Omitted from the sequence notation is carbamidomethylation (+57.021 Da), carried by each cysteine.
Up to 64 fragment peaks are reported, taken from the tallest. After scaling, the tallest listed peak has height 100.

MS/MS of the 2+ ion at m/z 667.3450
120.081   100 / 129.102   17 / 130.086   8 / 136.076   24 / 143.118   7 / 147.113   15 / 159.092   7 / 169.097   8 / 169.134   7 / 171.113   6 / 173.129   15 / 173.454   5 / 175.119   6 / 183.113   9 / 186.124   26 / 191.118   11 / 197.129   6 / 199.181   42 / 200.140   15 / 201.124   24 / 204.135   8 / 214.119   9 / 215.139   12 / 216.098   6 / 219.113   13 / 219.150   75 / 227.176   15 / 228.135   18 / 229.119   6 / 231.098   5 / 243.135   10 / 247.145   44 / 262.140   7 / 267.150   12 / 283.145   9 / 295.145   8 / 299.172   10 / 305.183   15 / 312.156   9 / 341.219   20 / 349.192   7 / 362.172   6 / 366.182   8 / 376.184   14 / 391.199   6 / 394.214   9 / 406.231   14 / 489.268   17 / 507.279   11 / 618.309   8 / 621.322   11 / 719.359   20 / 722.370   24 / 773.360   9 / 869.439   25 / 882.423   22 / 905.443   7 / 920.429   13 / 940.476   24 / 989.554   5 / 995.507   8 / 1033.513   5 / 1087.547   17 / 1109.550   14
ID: VFFAFTNTTTGK - 99%
Modifications: none
Protein's organism: Fusobacterium nucleatum
Neutral mass: 1332.675 Da
Order not fixed by the main ion series: V1-F2
Labelled peaks: 120.081 -> immonium F | 129.102 -> y1-H2O | 130.086 -> y1-NH3 | 147.113 -> y1 | 186.124 -> y2-H2O | 191.118 -> internal FA-CO | 204.135 -> y2 | 216.098 -> internal TN | 219.113 -> internal FA | 219.150 -> a2 | 247.145 -> b2 | 267.150 -> internal FF-CO | 295.145 -> internal FF | 305.183 -> y3 | 366.182 -> internal FFA | 394.214 -> b3 | 406.231 -> y4 | 489.268 -> y5-H2O | 507.279 -> y5 | 621.322 -> y6 | 722.370 -> y7 | 869.439 -> y8 | 940.476 -> y9 | 1087.547 -> y10

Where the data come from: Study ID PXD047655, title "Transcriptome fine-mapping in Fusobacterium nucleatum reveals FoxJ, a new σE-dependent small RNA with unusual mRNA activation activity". Source species: Fusobacterium nucleatum subsp. nucleatum ATCC 23726. Experimental condition: strain: ATCC 23726; material: cells; genome: NZ_CP028109.1. The protein sample was treated with trypsin for digestion. Run on Orbitrap Fusion, fragmented with HCD.